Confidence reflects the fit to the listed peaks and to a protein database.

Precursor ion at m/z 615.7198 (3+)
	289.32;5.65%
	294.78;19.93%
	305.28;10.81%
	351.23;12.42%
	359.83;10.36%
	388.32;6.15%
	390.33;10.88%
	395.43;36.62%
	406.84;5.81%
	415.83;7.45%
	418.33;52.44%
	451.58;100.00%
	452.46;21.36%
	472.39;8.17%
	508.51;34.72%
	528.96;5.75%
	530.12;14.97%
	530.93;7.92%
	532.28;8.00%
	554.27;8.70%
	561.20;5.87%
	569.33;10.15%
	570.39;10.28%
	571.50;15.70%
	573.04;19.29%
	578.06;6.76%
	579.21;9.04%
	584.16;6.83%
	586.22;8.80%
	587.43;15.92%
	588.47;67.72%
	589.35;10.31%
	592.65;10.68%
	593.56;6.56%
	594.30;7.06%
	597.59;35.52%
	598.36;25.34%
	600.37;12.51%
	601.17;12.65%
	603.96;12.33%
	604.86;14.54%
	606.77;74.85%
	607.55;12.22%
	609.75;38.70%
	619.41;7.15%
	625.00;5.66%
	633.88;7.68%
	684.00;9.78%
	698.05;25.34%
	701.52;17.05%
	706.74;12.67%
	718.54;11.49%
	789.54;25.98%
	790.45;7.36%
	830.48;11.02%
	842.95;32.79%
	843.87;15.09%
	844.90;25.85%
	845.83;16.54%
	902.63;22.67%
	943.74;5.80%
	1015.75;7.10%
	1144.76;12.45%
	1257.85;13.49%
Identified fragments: 294.78 y2 2+, 395.43 b6 2+, 415.83 y4 2+, 451.58 y1 or b7 2+, 472.39 y5 2+, 508.51 b8 2+, 528.96 y6 2+, 570.39 y2-H2O, 571.50 y2-NH3, 573.04 b9 2+, 588.47 y2, 589.35 y2 13C, 609.75 prec-H2O 3+, 619.41 b4, 698.05 b11 2+, 701.52 y3, 718.54 b5, 789.54 b6, 790.45 b6 13C, 830.48 y4, 902.63 b7, 943.74 y5, 1015.75 b8, 1144.76 b9, 1257.85 b10
Peptide: [TMTpro]-GSVAVAILELHK[TMTpro] (confident, 99%)
Monoisotopic mass: 1844.1381 Da; Precursor mass error: -0.3 ppm; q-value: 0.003; Source protein: receptor protein-tyrosine kinase (Alk, Q7KJ08); Species: Drosophila melanogaster; Measured neutral mass: 1844.138 Da; Order not fixed by the main ion series: G1-A4

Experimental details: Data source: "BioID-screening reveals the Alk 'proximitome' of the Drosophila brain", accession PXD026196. The material is from Drosophila melanogaster. Experimental condition: material: larval brain; extract: streptavidin pull-down of biotinylated proteins. Proteolytic enzyme: trypsin. Instrument used: Orbitrap Fusion Lumos. Fragmentation used: CID. MS2 resolution: low (0.5 m/z tolerance).